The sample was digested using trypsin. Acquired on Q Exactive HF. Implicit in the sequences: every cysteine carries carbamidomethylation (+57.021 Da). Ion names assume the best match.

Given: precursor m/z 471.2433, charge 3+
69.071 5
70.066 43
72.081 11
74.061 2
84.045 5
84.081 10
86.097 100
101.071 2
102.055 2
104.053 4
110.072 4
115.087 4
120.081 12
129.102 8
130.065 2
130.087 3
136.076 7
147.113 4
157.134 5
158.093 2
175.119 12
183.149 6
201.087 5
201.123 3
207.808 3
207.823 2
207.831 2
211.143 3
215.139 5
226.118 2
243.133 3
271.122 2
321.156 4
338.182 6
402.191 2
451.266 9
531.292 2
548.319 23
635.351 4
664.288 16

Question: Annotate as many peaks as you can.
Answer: 175.12: y1 +R, 338.18: y2 +Y, 451.27: y3 +L, 548.32: y4 +P, 635.35: y5 +S, 402.19: b3 +MRN, 664.29: b5 +FD, 158.09: y1-NH3, 321.16: y2-NH3, 531.29: y4-NH3, 271.12: b2-NH3, 183.15: int PL-CO, 201.12: int LS, 211.14: int PL, 70.07: imm(P), 86.10: imm(L/I), 104.05: imm(M), 120.08: imm(F), 136.08: imm(Y)

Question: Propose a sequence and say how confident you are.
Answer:
#1 MRNFDLSPLYR (prob. 0.99)

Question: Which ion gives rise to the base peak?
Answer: That's imm(L/I) at m/z 86.097, in other words the immonium ion of leucine or isoleucine.

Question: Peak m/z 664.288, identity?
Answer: The m/z 664.288 peak is b5, meaning the first 5 residues (MRNFD), charge 1+.

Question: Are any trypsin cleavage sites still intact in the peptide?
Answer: The missed-cleavage count is 1, with no cut after R2.

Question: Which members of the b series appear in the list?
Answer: b3 and b5.